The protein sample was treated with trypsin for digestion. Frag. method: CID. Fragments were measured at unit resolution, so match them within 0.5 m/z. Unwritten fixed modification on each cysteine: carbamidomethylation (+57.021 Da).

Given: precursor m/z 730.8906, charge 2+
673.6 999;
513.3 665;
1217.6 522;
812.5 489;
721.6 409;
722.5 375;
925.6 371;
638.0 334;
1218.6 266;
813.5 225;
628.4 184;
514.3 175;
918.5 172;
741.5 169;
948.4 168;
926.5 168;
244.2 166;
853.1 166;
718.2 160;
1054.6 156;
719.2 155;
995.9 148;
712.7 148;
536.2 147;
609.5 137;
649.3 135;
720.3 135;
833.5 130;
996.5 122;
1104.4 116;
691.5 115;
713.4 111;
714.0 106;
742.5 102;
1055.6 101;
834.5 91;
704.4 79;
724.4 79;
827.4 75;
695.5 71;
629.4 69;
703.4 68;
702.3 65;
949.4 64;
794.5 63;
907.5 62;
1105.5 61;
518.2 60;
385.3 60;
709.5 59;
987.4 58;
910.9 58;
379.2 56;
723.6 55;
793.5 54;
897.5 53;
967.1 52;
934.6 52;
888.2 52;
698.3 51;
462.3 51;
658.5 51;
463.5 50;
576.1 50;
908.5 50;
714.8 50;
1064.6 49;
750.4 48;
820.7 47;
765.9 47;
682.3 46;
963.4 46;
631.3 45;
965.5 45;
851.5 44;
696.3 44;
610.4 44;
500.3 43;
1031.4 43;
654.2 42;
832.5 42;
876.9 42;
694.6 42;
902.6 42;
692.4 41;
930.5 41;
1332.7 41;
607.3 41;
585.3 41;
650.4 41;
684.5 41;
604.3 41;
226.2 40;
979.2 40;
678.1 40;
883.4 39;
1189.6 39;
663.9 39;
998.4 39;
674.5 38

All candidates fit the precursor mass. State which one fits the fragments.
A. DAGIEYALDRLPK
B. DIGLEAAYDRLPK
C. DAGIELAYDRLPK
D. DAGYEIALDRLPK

Answer: D
Totals of matched b and y ions: 14 for A, 9 for B, 10 for C and 18 for D.

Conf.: confident
Explained peaks:
m/z 244.2: y2 or b3
m/z 379.2: a4
m/z 513.3: y4
m/z 514.3: y4 iso1
m/z 518.2: b5-H2O
m/z 536.2: b5
m/z 609.5: y10²⁺ or b11²⁺
m/z 628.4: y5
m/z 629.4: y5 iso1
m/z 631.3: b6-H2O
m/z 638.0: y11²⁺
m/z 649.3: b6
m/z 650.4: b6 iso1
m/z 673.6: y12²⁺
m/z 702.3: b7-H2O
m/z 720.3: b7
m/z 721.6: precursor-H2O²⁺
m/z 741.5: y6
m/z 742.5: y6 iso1
m/z 794.5: y7-H2O
m/z 812.5: y7
m/z 813.5: y7 iso1
m/z 833.5: b8
m/z 907.5: y8-H2O
m/z 925.6: y8
m/z 926.5: y8 iso1
m/z 930.5: b9-H2O
m/z 948.4: b9
m/z 949.4: b9 iso1
m/z 1054.6: y9
m/z 1055.6: y9 iso1
m/z 1104.4: b10
m/z 1105.5: b10 iso1
m/z 1217.6: b11 or y10